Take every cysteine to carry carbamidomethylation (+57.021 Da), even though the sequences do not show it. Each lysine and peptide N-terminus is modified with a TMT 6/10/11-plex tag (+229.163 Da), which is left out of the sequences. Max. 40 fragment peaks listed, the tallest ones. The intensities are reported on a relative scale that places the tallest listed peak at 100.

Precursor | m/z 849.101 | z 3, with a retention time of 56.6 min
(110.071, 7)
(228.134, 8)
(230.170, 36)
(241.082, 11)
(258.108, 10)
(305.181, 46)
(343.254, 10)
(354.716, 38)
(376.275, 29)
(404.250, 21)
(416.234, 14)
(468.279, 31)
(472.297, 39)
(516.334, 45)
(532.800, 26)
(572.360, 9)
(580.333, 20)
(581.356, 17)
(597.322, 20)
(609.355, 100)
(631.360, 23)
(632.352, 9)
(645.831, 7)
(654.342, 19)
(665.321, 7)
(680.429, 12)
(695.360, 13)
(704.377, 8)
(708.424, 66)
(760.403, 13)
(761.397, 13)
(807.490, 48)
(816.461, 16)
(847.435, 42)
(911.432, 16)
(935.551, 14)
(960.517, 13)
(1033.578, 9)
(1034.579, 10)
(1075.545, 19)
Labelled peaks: y1 +K 376.275, y3 +GM(+15.99) 580.333, y4 +D 695.360, y6 +SE 911.432, b1 +L 343.254, b2 +E 472.297, b3 +H 609.355, b3(2+) 305.181, b4 +V 708.424, b4(2+) 354.716, b5 +V 807.490, b5(2+) 404.250, b6 +Q 935.551, b6(2+) 468.279, b7(2+) +E 532.800, b8(2+) +E 597.322, b9(2+) +N 654.342, b11(2+) +VD 761.397, y3-CH4SO 516.334, y4-CH4SO 631.360, y5-CH4SO 760.403, y6-CH4SO 847.435, y7-CH4SO 960.517, y8-CH4SO 1075.545, b9-NH3(2+) 645.831, a3 581.356, a4 680.429, int VQ 228.134, int QE 258.108, Imm-H 110.071, tag ion 230.170
Peptide call: LEHVVQEENVDISEDGM(+15.99)K [very high, 99%]
Explained intensity: 90%
Backbone bonds with an ion: 14 of 17
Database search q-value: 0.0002
Source protein: Replication factor C subunit 5 (Rfc5, Q9D0F6)
Location: 185-202

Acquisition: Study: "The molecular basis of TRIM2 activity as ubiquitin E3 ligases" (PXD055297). Species listed for the study: Homo sapiens and Mus musculus. Recorded for this sample: method: TMT isobaric labelling, high pH reversed-phase fractionation, nanoLC-MS/MS DDA; fraction: fraction 7. The protease here was trypsin. Which fragmentation method? HCD.